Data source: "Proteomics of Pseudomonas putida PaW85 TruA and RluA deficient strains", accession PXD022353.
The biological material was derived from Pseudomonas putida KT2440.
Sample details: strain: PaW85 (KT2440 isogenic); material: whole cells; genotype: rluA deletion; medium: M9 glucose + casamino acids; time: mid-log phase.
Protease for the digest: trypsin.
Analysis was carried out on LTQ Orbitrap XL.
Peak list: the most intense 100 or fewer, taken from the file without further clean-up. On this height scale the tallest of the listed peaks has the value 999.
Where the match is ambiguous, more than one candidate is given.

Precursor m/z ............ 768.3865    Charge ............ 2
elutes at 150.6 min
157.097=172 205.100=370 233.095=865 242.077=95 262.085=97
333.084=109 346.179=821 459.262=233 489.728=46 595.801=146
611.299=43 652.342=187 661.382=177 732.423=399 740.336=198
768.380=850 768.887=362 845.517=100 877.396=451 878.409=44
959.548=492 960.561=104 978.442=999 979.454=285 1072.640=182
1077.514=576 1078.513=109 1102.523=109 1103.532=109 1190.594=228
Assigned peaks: 205.100 is a(2); 233.095 is b(2); 346.179 is b(3); 459.262 is b(4); 489.728 is y(8)²⁺; 595.801 is y(10)²⁺; 611.299 is y(5); 652.342 is y(11)²⁺; 740.336 is y(6); 877.396 is y(7); 978.442 is y(8); 979.454 is y(8) isotope; 1077.514 is y(9); 1078.513 is y(9) isotope; 1190.594 is y(10)
Peptide call: TMIIVTHEMSFAR, probability 45%; else TMLLVTHEMSFAR, probability 45%; else TMILVTHEM[Oxidation]AFAR, probability 5%
Measured neutral mass: 1534.758 Da